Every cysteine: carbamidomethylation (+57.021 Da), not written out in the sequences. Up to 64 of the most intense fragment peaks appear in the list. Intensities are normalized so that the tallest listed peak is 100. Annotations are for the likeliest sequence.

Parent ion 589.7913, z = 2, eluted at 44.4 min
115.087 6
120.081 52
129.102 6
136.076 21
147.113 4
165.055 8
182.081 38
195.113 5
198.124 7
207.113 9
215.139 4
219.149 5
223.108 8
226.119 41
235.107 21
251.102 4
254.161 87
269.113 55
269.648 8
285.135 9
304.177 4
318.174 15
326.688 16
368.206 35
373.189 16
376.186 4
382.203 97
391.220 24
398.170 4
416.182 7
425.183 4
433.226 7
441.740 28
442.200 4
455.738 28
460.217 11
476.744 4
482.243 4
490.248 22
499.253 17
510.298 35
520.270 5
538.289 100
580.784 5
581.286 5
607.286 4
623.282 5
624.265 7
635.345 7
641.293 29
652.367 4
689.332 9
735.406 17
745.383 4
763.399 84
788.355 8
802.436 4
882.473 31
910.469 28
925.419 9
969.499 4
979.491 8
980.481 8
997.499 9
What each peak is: {"182.081": "y1 +Y", "269.113": "y2 +S", "416.182": "y3 +F", "641.293": "y5 +PQ", "788.355": "y6 +F", "925.419": "y7 +H", "254.161": "b2 +RP", "391.220": "b3 +H", "538.289": "b4 +F", "269.648": "b4^2", "635.345": "b5 +P", "318.174": "b5^2", "763.399": "b6 +Q", "382.203": "b6^2", "910.469": "b7 +F", "455.738": "b7^2", "997.499": "b8 +S", "499.253": "b8^2", "251.102": "y2-18", "398.170": "y3-18", "623.282": "y5-18", "624.265": "y5-17", "745.383": "b6-18", "979.491": "b8-18", "980.481": "b8-17", "490.248": "b8-18^2", "510.298": "a4", "735.406": "a6", "882.473": "a7", "969.499": "a8", "580.784": "precursor-18^2", "198.124": "int. PQ-28", "207.113": "int. FS-28", "226.119": "int. PQ", "235.107": "int. FS", "285.135": "int. HF", "373.189": "int. FPQ", "460.217": "int. PQFS", "120.081": "imm F", "136.076": "imm Y", "581.286": "precursor-18^2 13C"}
Assignment: RPHFPQFSY (almost certain)
Modified residues: none; Chemical formula: C57H75N15O13; Neutral mass: 1177.568 Da; Stretches of unproven order: R1-P2

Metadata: The sample under study is from Homo sapiens. Acquired with HCD fragmentation.